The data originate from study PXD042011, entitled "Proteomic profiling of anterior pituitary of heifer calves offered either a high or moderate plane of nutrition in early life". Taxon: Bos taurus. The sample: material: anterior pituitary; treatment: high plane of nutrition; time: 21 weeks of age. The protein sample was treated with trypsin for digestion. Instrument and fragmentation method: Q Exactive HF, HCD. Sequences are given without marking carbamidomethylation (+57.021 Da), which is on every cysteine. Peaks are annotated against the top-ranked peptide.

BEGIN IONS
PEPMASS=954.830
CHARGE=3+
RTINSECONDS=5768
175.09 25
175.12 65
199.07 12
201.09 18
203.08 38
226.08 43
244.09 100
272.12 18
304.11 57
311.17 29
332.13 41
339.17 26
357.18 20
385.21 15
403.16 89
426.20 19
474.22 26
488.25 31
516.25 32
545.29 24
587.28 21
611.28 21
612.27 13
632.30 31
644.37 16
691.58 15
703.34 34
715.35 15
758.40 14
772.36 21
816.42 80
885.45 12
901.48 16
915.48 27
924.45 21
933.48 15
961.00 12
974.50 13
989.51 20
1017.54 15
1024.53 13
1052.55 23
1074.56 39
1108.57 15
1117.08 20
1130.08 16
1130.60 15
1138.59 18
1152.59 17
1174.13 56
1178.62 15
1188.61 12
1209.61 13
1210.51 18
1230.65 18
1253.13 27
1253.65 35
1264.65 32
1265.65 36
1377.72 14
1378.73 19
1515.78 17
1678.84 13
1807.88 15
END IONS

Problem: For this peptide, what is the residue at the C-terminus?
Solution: Arginine (R).

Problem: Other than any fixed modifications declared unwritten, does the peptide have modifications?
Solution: No, there is none to report.

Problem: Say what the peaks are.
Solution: 175.12 is y1 +R, 632.30 is y6, 703.34 is y7 +A, 816.42 is y8 +L, 915.48 is y9 +V, 1052.55 is y10 +H, 989.51 is y19(2+), 1074.56 is y21(2+) +GL, 1138.59 is y22(2+) +Q, 1174.13 is y23(2+) +A, 1230.65 is y24(2+) +I, 203.08 is b2 +MA, 332.13 is b3 +E, 403.16 is b4 +A, 516.25 is b5 +I, 587.28 is b6 +A, 715.35 is b7 +Q, 772.36 is b8 +G, 885.45 is b9 +L, 974.50 is b19(2+), 924.45 is y18-NH3(2+), 1130.08 is y22-NH3(2+), 1108.57 is b11-H2O, 175.09 is a2, 488.25 is a5, 201.09 is int(AE), 272.12 is int(AEA), 385.21 is int(AEAI)

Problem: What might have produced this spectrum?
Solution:
- MAEAIAQGLIQAGKVEAEHVLASAPSDR	0.99

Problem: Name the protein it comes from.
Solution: Pyrroline-5-carboxylate reductase 3 (PYCR3, Q58D08), residues 21 to 48.

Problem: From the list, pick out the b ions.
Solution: b2, b3, b4, b5, b6, b7, b8, b9 and b19.